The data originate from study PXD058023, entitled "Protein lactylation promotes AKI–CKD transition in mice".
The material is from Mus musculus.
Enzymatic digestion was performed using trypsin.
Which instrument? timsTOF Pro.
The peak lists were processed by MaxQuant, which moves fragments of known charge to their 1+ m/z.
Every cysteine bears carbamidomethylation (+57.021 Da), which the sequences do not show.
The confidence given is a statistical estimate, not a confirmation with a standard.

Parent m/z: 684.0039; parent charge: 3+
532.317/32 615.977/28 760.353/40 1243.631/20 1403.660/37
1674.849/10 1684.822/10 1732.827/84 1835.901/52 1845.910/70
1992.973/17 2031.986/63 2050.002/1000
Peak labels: {"1243.631": "y11", "1403.660": "y12", "1732.827": "y14", "1845.910": "y15", "615.977": "y15^3", "1992.973": "y16", "532.317": "b4", "2050.002": "parent"}
Peptide: GFLK[hydroxyisobutyryl]DCPTGHLTVDEFK [low]
Neutral mass: 2048.990 Da